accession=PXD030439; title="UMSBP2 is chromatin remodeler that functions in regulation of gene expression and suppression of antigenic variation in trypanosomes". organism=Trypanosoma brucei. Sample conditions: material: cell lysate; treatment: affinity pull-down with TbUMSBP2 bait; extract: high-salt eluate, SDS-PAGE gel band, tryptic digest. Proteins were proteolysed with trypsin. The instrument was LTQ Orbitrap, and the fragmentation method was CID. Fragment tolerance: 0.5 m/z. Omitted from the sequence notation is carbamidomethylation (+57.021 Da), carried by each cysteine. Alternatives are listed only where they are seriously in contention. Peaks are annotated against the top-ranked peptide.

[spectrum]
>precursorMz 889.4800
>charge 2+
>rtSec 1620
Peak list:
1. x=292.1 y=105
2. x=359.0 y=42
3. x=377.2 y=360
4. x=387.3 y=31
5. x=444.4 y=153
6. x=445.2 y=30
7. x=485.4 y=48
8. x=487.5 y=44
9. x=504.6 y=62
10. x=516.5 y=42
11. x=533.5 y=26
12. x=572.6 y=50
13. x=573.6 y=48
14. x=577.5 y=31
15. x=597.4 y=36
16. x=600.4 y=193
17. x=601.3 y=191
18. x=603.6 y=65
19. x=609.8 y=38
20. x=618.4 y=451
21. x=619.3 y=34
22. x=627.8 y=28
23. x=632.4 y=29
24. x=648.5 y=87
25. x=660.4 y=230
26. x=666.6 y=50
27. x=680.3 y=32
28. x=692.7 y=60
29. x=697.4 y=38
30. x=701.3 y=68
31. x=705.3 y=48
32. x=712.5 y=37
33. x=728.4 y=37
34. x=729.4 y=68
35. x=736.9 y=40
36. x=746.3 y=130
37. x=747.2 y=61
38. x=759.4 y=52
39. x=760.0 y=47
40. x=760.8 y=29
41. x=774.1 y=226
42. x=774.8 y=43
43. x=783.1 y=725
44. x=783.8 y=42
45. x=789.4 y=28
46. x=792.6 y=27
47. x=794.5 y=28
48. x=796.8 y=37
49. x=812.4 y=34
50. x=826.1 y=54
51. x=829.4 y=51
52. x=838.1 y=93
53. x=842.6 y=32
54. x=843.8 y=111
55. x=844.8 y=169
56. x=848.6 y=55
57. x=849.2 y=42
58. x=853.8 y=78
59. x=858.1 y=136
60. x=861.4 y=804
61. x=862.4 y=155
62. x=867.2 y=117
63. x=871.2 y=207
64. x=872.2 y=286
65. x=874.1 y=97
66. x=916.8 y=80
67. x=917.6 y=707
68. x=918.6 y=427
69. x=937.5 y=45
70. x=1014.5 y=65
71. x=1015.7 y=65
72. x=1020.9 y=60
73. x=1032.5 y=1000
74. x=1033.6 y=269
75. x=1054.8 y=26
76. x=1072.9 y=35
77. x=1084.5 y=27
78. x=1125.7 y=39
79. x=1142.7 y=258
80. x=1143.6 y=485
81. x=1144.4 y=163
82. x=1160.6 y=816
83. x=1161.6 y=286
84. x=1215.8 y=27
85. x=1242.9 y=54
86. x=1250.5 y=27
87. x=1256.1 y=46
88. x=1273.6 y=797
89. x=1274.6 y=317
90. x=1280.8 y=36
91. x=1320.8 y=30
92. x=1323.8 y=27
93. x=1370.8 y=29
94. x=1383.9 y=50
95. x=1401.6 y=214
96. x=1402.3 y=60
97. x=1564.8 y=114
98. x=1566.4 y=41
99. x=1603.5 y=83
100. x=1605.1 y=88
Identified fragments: y4 (444.4); y6 (660.4); y7 (759.4); y9 (917.6); y10 (1032.5); y11 (1160.6); y12 (1273.6); y13 (1401.6); y14 (1564.8); y14++ (783.1); b3 (377.2); b5 (618.4); b6 (746.3); b7 (861.4); y8-H2O (842.6); y10-H2O (1014.5); y11-H2O (1142.7); y11-NH3 (1143.6); y13-H2O (1383.9); y14-H2O++ (774.1); b3-H2O (359.0); b5-H2O (600.4); b6-H2O (728.4); b6-NH3 (729.4); y4 isotope (445.2); b5 isotope (619.3); b6 isotope (747.2); b7 isotope (862.4); y9 isotope (918.6); y10 isotope (1033.6); y11-NH3 isotope (1144.4); y11 isotope (1161.6); y12 isotope (1274.6)
Sequences that fit:
1. NVYKIQN[Deamidated]GTVSEAVVR [firm, 98%]
PTMs: deamidation on N7 | Chemical formula: C77H128N22O26 | Bonds covered: 9 of 15 | Protein match: Fructose-bisphosphate aldolase, glycosomal (ALD, P07752) | Position in protein: 160-175 | Precursor neutral mass: 1776.945 Da | Order taken from the database: N1-V2, G8-T9, S11-E12, A13-R16